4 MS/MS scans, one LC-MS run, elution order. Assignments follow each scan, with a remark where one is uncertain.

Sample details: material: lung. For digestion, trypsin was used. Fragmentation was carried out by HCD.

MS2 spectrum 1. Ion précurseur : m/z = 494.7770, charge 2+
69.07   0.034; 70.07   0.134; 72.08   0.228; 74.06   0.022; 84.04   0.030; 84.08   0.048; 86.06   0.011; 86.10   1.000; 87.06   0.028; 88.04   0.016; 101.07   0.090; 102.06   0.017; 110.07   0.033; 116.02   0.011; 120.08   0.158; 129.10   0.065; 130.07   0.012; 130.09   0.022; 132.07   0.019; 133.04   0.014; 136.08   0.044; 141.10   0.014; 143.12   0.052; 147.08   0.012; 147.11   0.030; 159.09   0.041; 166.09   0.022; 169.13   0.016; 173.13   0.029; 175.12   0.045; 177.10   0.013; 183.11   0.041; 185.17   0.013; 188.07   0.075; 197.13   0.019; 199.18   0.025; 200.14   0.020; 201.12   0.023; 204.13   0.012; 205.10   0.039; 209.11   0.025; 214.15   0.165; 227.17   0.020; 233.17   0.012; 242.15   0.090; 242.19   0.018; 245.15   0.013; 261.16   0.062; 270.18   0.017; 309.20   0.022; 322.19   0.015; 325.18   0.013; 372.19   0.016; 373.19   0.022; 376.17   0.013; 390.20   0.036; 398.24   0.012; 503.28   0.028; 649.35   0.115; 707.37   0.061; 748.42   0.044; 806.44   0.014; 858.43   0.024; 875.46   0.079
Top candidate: LFPQLE(cam)GK
Chance of being right: 0.75
Runners-up: n/a
Assigned peaks: immonium L/I = 86.10, internal QL-CO = 214.15, immonium F = 120.08, immonium P = 70.07, immonium Q = 101.07, internal QL = 242.15, y7 = 875.46, y1-H2O = 129.10, immonium K-NH3 = 84.08, y3 = 390.20, y1 = 147.11, immonium Q-NH3 = 84.04, y4 = 503.28, y7-NH3 = 858.43, y1-NH3 = 130.09, internal FPQ = 373.19, y3-H2O = 372.19, y2 = 204.13, a2 = 233.17

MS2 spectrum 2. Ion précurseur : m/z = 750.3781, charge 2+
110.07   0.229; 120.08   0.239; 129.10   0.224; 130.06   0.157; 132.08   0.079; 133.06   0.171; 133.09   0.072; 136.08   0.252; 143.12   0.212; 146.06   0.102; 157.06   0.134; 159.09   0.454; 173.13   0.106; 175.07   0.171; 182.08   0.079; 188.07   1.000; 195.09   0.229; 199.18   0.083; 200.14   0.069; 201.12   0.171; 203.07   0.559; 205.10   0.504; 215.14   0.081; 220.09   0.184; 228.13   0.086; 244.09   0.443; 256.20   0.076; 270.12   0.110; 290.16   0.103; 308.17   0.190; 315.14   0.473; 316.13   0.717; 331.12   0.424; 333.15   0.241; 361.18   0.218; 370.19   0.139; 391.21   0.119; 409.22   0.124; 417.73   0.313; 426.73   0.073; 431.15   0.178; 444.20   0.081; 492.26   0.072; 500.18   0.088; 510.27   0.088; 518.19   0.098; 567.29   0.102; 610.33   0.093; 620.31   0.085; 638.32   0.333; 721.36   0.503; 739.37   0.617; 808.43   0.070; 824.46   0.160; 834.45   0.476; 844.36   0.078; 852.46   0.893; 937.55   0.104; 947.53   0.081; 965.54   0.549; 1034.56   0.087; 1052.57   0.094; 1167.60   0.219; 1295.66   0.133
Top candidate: HGLTTGATLISDQW
Chance of being right: 0.99
Runners-up: n/a
Elemental formula: C66H102N18O22
Precursor error: +0.0 ppm
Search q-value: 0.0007
Assigned peaks: b9 = 852.46, y2-NH3 = 316.13, b8 = 739.37, internal SD = 203.07, b10 = 965.54, y1 = 205.10, b8-H2O = 721.36, b9-H2O = 834.45, y2-H2O = 315.14, immonium W = 159.09, internal DQ = 244.09, internal SDQ = 331.12, b7 = 638.32, b9-H2O++ = 417.73, y2 = 333.15, b2 = 195.09, immonium H = 110.07, b12 = 1167.60, b8-H2O++ = 361.18, b3 = 308.17, y3-NH3 = 431.15, internal SD-CO = 175.07, internal IS = 201.12, a9 = 824.46, b8++ = 370.19, b13 = 1295.66, b4 = 409.22, b4-H2O = 391.21, internal IS-CO = 173.13, a10 = 937.55, b3-H2O = 290.16, b6 = 567.29, y4-NH3 = 518.19, b11 = 1052.57, a7 = 610.33, b5 = 510.27, b11-H2O = 1034.56, b7-H2O = 620.31, b10-H2O = 947.53, internal LT = 215.14, b9++ = 426.73, b5-H2O = 492.26

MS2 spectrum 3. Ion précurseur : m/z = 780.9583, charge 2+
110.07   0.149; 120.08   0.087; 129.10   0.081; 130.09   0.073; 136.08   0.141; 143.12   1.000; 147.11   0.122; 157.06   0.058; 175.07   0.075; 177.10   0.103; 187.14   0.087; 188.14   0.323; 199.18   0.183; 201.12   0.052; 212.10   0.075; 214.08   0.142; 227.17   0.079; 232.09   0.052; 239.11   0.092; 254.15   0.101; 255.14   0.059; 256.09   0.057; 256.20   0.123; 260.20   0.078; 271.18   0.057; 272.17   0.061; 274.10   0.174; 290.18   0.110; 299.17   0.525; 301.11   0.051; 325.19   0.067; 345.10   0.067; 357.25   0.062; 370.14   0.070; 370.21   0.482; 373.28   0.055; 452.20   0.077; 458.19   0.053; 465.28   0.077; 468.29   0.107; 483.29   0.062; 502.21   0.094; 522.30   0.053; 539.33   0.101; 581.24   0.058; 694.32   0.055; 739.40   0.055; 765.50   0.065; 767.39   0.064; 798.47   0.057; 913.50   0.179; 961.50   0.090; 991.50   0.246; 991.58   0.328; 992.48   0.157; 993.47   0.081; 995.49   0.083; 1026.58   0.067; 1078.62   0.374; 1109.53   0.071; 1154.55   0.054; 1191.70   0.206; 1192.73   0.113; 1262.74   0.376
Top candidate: (cam)-LQALSPELLAPVPR
Chance of being right: 0.65
Runners-up: n/a
Assigned peaks: a1 = 143.12, b2 = 299.17, b3 = 370.21, y12 = 1262.74, y10 = 1078.62, y11 = 1191.70, internal LL-CO = 199.18, y4 = 468.29, y5 = 539.33, internal LL = 227.17, b4-H2O = 465.28, y7 = 765.50, b4 = 483.29, y2 = 272.17, y2-NH3 = 255.14, a2 = 271.18, y5-NH3 = 522.30, internal LS = 201.12

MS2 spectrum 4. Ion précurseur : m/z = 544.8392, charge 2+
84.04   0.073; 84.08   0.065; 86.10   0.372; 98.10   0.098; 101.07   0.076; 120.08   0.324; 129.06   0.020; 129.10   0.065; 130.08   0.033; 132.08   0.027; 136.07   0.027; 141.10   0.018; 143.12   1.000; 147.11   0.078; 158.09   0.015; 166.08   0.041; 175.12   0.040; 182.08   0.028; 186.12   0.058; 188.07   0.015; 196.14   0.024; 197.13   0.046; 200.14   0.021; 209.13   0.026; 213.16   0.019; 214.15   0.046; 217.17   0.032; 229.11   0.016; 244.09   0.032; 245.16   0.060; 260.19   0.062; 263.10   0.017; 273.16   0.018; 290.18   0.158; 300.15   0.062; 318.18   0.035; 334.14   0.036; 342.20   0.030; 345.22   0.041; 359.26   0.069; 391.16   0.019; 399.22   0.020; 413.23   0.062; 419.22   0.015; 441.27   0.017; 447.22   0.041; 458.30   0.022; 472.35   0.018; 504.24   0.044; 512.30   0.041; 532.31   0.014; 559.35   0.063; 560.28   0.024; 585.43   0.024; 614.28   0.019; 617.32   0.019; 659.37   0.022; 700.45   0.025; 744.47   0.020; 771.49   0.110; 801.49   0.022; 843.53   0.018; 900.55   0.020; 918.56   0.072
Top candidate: (cam)-IFADLIVLK
Chance of being right: 0.90
Runners-up: n/a
Elemental formula: C53H89N11O13
Precursor error: -0.3 ppm
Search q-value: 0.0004
Assigned peaks: a1 = 143.12, immonium L/I = 86.10, immonium F = 120.08, a2 = 290.18, y7 = 771.49, y1 = 147.11, y8 = 918.56, y3 = 359.26, immonium K-NH3 = 84.08, y1-H2O = 129.10, y2 = 260.19, internal ADLI = 413.23, internal ADL = 300.15, b4 = 504.24, internal FADL = 447.22, internal FAD = 334.14, b2 = 318.18, y1-NH3 = 130.08, internal DLI = 342.20, y6 = 700.45, y5 = 585.43, y8-H2O = 900.55, b5 = 617.32, internal IV = 213.16, y4 = 472.35, internal DLIV = 441.27, internal DL = 229.11